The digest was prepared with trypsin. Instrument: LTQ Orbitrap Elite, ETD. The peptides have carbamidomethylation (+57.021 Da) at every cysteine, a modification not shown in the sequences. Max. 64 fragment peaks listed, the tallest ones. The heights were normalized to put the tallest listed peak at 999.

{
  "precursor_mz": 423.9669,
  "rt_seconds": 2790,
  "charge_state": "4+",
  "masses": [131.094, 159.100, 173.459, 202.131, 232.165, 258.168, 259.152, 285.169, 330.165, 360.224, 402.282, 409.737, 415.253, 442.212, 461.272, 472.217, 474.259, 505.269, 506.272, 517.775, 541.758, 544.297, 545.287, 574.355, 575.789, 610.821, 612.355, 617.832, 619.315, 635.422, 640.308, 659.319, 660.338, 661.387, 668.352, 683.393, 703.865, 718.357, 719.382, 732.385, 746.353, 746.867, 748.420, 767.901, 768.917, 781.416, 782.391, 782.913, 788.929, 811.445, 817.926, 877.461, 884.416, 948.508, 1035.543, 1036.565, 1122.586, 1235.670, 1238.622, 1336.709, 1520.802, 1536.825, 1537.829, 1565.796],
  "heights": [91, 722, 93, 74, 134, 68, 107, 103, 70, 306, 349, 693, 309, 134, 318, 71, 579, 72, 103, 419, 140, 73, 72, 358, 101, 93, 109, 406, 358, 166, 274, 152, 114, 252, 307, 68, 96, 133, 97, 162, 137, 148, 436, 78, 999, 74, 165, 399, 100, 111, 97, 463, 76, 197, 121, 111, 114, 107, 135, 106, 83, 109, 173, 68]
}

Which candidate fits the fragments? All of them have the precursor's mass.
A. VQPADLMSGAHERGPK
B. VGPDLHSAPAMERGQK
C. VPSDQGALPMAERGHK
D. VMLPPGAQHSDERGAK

D
c and z ions with a match: 3 for A, 4 for B, 3 for C and 20 for D.

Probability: 99%
Assigned peaks:
| m/z | ion |
|---|---|
| 131.09 | z(1) |
| 202.13 | z(2) |
| 259.15 | z(3) |
| 330.17 | z(6)++ |
| 415.25 | z(4) |
| 442.21 | z(8)++ |
| 541.76 | z(10)++ |
| 544.30 | z(5) |
| 575.79 | c(11)++ |
| 612.36 | c(6) |
| 640.31 | c(12)++ |
| 659.32 | z(6) |
| 683.39 | c(7) |
| 718.36 | c(13)++ |
| 746.35 | z(7) |
| 746.87 | c(14)++ |
| 782.39 | c(15)++ |
| 811.45 | c(8) |
| 884.42 | z(8)+H |
| 948.51 | c(9) |
| 1035.54 | c(10) |